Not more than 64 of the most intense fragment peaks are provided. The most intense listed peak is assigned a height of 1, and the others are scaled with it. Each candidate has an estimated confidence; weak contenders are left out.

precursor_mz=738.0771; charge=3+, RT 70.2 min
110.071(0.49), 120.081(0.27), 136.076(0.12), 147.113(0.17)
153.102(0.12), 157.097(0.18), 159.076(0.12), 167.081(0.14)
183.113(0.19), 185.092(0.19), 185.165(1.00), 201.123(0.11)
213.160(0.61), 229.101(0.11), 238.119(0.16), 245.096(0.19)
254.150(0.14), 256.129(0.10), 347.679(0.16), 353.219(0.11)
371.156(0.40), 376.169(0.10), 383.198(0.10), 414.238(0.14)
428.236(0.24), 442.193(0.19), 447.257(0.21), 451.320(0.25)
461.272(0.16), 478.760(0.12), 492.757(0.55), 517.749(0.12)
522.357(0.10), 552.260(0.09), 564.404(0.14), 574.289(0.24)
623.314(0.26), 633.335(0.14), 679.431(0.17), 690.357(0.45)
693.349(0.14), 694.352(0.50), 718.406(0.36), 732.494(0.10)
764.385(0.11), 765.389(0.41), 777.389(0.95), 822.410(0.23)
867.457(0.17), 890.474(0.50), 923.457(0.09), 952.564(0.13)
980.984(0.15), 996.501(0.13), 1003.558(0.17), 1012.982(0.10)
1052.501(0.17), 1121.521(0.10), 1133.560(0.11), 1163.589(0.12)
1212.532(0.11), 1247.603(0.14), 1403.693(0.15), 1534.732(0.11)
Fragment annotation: y1 +K(tmtpro) = 451.320; y2 +L = 564.404; y3 +D = 679.431; y6 +SSV = 952.564; y13^2 = 890.474; b4 = 718.406; b5^2 +H = 428.236; b6^2 +E = 492.757; b7^2 +Y = 574.289; immonium H = 110.071; immonium Y = 136.076
Assignment: (tmtpro)-QGIDHEYLSSVDLK(tmtpro)
Probability correct: 99%
Elemental formula: C86[13C]14H160N20[15N]4O31
Theoretical neutral mass: 2211.2032 Da
Mass error: +2.8 ppm
Share of listed intensity explained: 23%
Cleavages seen: 9 of 13
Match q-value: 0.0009
Order taken from the database: G2-D4, S9-V11

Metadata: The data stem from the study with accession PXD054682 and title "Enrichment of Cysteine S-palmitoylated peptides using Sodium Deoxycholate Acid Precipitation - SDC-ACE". Species in the dataset: Acyrthosiphon pisum and Mus musculus. Sample conditions: material: tissue membrane protein fraction (pooled TMT mix of six tissues); tmt channels: kidney, heart, brain, liver, brown adipose tissue, white adipose tissue (2 replicates each), tissue mixture; extract: SDC-ACE enriched de-palmitoylated peptides; method: TMTpro labelling, high pH RP fractionation, Orbitrap Exploris 480, HCD; fraction: high pH fraction 04. enzyme=trypsin. Dissociation method: HCD.